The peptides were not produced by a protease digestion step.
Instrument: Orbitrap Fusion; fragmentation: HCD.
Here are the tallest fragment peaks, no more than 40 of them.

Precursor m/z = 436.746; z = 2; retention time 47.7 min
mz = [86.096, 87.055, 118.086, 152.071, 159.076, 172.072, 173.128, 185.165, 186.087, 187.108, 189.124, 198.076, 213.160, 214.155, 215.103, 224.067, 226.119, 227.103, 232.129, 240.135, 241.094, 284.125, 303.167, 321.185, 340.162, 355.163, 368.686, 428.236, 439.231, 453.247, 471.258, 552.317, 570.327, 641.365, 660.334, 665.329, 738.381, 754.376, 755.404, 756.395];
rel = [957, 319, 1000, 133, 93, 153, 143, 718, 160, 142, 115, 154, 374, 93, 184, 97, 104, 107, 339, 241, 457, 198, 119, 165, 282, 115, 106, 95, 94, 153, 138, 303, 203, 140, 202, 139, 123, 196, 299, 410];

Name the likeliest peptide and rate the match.
1. VINGSVANV - 0.99

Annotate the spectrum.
{"118.086": "y1", "86.096": "Imm-L/I", "185.165": "a2", "756.395": "y8-NH3", "213.160": "b2", "232.129": "y2", "87.055": "Imm-N", "552.317": "b6-H2O", "755.404": "b8", "570.327": "b6", "660.334": "y7", "215.103": "y2-NH3", "186.087": "int(AN)", "453.247": "b5-H2O", "172.072": "int(NG)", "187.108": "int(SV)", "641.365": "b7", "471.258": "b5", "738.381": "b8-NH3", "303.167": "y3", "428.236": "precursor-NH3++"}

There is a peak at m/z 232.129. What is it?
You are looking at y2 at m/z 232.129, which corresponds to the last 2 residues (NV), charge 1+.

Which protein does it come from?
Acyl-coenzyme A thioesterase 1 (ACOT1, Q86TX2), residues 253 to 261 (other genes whose proteins hold it: 1).

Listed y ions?
y1, y2, y3 and y7.